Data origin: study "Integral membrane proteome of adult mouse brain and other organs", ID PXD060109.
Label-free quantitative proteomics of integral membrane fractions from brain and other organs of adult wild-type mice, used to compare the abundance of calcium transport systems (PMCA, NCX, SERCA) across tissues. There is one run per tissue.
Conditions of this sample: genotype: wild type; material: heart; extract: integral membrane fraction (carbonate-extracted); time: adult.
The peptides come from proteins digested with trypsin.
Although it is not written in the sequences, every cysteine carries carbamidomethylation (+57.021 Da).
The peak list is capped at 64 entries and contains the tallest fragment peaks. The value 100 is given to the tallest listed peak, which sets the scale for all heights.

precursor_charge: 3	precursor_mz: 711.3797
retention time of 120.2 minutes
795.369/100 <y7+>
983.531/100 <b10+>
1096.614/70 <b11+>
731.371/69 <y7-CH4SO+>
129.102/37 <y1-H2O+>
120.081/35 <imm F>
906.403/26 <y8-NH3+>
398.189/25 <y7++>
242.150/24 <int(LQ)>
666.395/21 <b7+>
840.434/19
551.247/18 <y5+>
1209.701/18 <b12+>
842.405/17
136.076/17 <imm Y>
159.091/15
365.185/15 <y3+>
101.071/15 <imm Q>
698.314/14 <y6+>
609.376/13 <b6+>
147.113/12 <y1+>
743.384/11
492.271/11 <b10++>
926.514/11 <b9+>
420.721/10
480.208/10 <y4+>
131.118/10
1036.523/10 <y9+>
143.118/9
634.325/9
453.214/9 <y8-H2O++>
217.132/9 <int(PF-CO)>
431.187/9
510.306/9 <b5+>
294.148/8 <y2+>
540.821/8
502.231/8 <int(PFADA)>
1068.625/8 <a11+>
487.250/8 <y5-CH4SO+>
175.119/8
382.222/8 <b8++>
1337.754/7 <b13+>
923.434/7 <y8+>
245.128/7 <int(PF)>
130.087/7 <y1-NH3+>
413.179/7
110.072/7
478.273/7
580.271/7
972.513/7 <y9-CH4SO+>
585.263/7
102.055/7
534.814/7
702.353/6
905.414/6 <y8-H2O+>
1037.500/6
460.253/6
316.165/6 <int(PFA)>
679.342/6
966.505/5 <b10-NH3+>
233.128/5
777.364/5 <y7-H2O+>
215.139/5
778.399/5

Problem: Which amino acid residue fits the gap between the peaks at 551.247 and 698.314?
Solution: A gap of 147.067 fits phenylalanine (F), residue mass 147.068.

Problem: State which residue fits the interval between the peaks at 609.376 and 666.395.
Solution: The two peaks differ by 57.019; this matches glycine (G), residue mass 57.021.

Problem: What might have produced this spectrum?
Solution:
#1 KGPNIVGPYGILQPFADAM(ox)K, probability 0.99

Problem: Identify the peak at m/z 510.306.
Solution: The m/z 510.306 peak is b5+, meaning the first 5 residues (KGPNI), charge 1+.

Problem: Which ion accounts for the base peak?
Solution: m/z 795.369 is identified as y7+, representing the last 7 residues (PFADAMK), charge 1+.

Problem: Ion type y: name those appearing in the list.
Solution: y1, y2, y3, y4, y5, y6, y7, y8 and y9.

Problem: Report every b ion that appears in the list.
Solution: b5, b6, b7, b8, b9, b10, b11, b12 and b13.